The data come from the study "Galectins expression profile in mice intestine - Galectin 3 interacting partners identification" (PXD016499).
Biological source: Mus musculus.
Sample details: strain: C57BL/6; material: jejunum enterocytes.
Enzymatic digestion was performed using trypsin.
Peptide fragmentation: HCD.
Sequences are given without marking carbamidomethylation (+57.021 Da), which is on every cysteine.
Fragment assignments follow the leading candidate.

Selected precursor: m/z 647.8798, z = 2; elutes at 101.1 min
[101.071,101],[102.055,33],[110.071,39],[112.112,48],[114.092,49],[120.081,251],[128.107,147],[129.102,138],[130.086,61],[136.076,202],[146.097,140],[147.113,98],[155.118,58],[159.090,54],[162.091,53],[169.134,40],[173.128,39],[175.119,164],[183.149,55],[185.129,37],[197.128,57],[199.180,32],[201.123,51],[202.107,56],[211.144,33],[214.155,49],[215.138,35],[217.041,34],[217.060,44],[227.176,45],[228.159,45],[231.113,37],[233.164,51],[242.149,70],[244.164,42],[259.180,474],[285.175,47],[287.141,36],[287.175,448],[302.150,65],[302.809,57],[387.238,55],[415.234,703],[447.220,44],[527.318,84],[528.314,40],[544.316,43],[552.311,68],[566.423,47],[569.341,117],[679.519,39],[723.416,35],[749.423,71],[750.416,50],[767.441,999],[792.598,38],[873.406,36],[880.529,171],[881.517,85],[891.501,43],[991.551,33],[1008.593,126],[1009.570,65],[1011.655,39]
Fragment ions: 175.12: y(1) +R | 569.34: y(5) | 285.18: y(5) 2+ | 767.44: y(7) +PT | 880.53: y(8) +L | 1008.59: y(9) +Q | 287.18: b(2) +[+26.0157]-LF | 415.23: b(3) +Q | 528.31: b(4) +L | 552.31: y(5)-NH3 | 749.42: y(7)-H2O | 750.42: y(7)-NH3 | 991.55: y(9)-NH3 | 112.11: a(1) | 259.18: a(2) | 387.24: a(3) | 173.13: int LS-CO | 183.15: int LP-CO | 201.12: int LS | 211.14: int LP | 214.16: int QL-CO | 242.15: int QL | 101.07: immonium Q | 120.08: immonium F
First choice: [+26.0157]-LFQLPTPPLSR
Probability: 85%
Alternatives: none close
PTMs: an acetaldehyde adduct on the N-terminus; Calculated mass: 1293.7445 Da; Precursor error: +0.4 ppm; Share of listed intensity explained: 64%; Source protein: Choline/ethanolaminephosphotransferase 1 (Cept1, Q8BGS7); Residues: 35-45; Species: Mus musculus; Precursor neutral mass: 1293.745 Da; Stretches of unproven order: L1-F2, P5-T6, P7-S10